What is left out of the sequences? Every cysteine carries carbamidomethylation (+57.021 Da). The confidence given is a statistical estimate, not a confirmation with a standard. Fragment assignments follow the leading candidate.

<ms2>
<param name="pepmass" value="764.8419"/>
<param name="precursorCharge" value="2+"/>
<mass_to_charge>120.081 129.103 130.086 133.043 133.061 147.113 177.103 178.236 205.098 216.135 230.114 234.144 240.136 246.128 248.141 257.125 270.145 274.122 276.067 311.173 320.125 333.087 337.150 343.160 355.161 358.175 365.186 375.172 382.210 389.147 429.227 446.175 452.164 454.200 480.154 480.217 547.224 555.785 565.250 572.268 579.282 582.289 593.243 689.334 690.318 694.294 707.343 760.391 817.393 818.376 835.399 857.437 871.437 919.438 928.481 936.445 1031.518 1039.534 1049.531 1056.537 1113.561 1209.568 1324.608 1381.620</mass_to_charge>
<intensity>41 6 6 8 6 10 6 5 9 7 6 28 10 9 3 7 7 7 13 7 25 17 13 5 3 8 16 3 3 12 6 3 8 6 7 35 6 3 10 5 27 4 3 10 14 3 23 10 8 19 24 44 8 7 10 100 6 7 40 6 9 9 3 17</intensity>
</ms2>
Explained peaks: 147.113 y1 +K; 234.144 y2 +S; 365.186 y3 +M; 480.217 y4 +D; 579.282 y5 +V; 707.343 y6 +Q; 835.399 y7 +Q; 936.445 y8 +T; 1049.531 y9 +L; 1209.568 y10 +C; 1324.608 y11 +D; 1381.620 y12 +G; 205.098 b2 +FG; 320.125 b3 +D; 480.154 b4 +C; 593.243 b5 +L; 694.294 b6 +T; 129.103 y1-18; 130.086 y1-17; 216.135 y2-18; 689.334 y6-18; 690.318 y6-17; 817.393 y7-18; 818.376 y7-17; 1031.518 y9-18; 177.103 a2; 452.164 a4; 230.114 int. TQ; 246.128 int. CL-28; 257.125 int. QQ; 274.122 int. CL; 276.067 int. DC; 333.087 int. GDC; 343.160 int. QVD; 358.175 int. TQQ; 375.172 int. CLT; 389.147 int. DCL; 446.175 int. GDCL; 120.081 imm(F); 133.043 imm(C(cam))
Potential peptides: {"FGDCLTQQVDMSK": 0.99}
Mass error: -0.3 ppm
Matched intensity: 76%
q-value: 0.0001
Neutral mass: 1527.669 Da
Order taken from the database: none

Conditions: Species in the dataset: Spodoptera frugiperda and Trichoplusia ni. Proteins were cut into peptides with trypsin. Charge deconvolution was applied to those fragments whose charge was readable.